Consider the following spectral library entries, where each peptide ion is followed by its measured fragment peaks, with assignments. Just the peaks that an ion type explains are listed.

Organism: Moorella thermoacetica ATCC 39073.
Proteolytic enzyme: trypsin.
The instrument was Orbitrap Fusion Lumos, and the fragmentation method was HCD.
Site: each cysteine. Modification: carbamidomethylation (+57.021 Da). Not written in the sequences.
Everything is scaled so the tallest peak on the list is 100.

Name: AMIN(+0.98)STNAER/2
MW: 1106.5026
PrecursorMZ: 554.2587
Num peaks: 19
175.090 30 a2
175.117 6 y1
203.085 20 b2
217.137 6 MI-28 internal
229.118 2 IN(+0.98) internal
245.131 1 MI internal
304.162 1 y2
375.199 2 y3
444.216 1 y8-18^2
453.220 7 y8^2
489.247 3 y4
590.290 9 y5
677.322 25 y6
774.338 4 y7-18
775.323 6 y7-17
792.349 100 y7
887.423 4 y8-18
888.411 2 y8-17
905.433 38 y8
Posterior probability: 99%

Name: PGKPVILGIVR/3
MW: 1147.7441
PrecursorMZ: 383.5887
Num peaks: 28
143.118 8 LG-28 internal
155.082 4 b2
158.093 5 y1-17
169.134 8 PV-28 internal
171.113 12 LG internal
175.119 24 y1
186.124 7 GK internal
197.129 8 PV internal
226.155 27 KP internal
257.161 13 y2-17
270.183 2 GIV internal
274.186 16 y2
283.176 14 b3
284.199 9 ILG internal
296.695 5 b6^2
310.212 5 PVI internal
380.229 2 b4
387.273 8 y3
427.267 5 y4-17
444.293 100 y4
451.304 6 a5
479.298 16 b5
540.351 3 y5-17
557.378 70 y5
564.389 3 a6
592.383 18 b6
670.462 12 y6
866.579 4 y8
Posterior probability: 99%

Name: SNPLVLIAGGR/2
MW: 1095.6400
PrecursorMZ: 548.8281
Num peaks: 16
175.119 24 y1
202.083 26 b2
289.163 13 y3
299.136 13 b3
310.213 25 PLV internal
360.199 28 y4
384.225 12 a4
395.192 12 b4-17
412.218 13 b4
423.296 12 PLVL internal
448.290 33 y9^2
473.283 44 y5
586.368 100 y6
685.437 89 y7
798.528 27 y8
895.573 55 y9
Posterior probability: 99%

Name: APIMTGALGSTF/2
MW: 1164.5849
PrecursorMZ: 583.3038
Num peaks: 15
120.081 100 immonium F
141.102 20 a2
166.086 80 y1
169.097 20 b2
242.150 13 GAL internal
249.124 24 y2-18
267.134 45 y2
282.180 27 b3
571.294 20 b6
614.335 17 a7
624.326 18 b7-18
642.326 54 b7
755.411 16 b8
812.436 16 b9
881.456 25 b10-18
Posterior probability: 90%